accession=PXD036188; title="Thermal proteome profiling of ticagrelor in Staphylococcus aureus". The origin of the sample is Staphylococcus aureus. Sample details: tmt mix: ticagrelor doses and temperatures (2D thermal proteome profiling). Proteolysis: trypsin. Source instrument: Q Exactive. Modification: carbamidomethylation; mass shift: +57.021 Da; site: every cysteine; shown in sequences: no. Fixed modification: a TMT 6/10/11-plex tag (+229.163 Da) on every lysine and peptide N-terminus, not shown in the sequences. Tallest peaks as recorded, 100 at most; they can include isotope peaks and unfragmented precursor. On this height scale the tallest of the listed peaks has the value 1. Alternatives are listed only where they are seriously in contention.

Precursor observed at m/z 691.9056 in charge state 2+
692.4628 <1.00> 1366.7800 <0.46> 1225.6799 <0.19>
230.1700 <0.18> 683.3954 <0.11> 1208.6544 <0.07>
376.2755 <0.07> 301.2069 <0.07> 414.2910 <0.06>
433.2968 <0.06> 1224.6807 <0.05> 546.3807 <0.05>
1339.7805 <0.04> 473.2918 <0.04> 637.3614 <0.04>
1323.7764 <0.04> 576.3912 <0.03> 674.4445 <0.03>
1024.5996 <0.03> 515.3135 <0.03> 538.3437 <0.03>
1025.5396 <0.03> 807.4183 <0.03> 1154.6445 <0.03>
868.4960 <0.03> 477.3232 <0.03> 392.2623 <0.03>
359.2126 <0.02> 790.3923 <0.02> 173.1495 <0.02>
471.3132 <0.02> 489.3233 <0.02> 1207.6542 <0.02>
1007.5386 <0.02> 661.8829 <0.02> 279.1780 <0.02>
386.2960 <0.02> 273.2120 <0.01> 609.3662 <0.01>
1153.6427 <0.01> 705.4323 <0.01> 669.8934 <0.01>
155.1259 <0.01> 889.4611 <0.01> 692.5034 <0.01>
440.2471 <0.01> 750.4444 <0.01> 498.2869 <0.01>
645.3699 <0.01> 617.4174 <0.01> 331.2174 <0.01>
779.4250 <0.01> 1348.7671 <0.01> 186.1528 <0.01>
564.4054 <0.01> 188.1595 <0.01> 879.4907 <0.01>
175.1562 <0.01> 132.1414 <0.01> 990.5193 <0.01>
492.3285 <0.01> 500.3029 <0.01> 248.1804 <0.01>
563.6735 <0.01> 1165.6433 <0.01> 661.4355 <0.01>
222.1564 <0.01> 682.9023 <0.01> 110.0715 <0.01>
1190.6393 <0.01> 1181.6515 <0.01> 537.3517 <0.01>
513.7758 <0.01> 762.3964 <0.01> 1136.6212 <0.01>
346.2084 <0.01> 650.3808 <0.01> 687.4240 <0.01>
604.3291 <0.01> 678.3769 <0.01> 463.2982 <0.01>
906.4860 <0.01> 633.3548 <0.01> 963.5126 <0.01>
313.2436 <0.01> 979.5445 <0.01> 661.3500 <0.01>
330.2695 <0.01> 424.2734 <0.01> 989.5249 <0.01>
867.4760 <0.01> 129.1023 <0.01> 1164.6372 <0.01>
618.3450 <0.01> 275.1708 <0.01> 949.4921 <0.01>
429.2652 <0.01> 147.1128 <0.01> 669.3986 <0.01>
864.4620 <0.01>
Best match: ERYEVTK
Match confidence: 0.99
Formula: C56[13C]8H105N13[15N]2O18 | Monoisotopic mass: 1381.7971 Da | Precursor error: -0.3 ppm | Matched intensity: 20% | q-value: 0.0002 | Precursor neutral mass: 1381.797 Da
Assignments:
230.1700  tag ion
331.2174  a1+
359.2126  b1+
376.2755  y1+
477.3232  y2+
498.2869  b2-NH3+
515.3135  b2+
576.3912  y3+
650.3808  a3+
661.3500  b3-NH3+
678.3769  b3+
682.9023  parent-H2O++
683.3954  parent-NH3++
687.4240  y4-H2O+
705.4323  y4+
779.4250  a4+
790.3923  b4-NH3+
807.4183  b4+
868.4960  y5+
889.4611  b5-NH3+
906.4860  b5+
979.5445  a6+
989.5249  b6-H2O+
1007.5386  b6+
1024.5996  y6+